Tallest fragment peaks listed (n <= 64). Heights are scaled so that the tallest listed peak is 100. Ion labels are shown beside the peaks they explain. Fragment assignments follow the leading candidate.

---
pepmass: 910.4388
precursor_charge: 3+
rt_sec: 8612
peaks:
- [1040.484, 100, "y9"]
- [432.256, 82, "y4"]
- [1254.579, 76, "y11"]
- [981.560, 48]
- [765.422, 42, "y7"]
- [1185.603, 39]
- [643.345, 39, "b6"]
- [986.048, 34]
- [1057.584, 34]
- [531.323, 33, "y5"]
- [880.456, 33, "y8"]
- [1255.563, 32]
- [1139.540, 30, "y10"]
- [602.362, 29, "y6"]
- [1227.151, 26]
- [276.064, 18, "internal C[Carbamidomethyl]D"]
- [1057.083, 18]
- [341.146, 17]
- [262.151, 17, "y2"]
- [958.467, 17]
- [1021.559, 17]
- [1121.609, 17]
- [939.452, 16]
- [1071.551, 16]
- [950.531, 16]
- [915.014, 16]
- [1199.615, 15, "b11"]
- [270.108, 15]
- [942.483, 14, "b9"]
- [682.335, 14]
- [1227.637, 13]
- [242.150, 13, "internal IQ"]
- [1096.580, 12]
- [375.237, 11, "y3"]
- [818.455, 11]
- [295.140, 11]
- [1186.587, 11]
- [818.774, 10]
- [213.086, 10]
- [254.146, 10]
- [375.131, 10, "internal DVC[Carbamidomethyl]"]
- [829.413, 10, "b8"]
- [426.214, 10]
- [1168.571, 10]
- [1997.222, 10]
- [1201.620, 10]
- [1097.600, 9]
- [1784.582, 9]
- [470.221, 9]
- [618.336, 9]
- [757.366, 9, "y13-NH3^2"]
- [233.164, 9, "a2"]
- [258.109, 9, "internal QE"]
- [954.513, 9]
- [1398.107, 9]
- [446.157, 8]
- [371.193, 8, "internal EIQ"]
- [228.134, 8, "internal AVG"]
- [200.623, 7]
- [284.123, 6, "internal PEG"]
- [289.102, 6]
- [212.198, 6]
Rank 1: IFPEGVGEIQEYIDVC[Carbamidomethyl]DYAVGLSR
Est. probability: 0.99
Modifications: carbamidomethylation on C16
Formula: C122H185N29O40S
Error: -4.0 ppm
Share of listed intensity explained: 51%
Precursor neutral mass: 2728.295 Da

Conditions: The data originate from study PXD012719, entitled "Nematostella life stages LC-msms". organism=Nematostella vectensis. Digested with trypsin. Mass spectrometer Q Exactive, fragmentation HCD.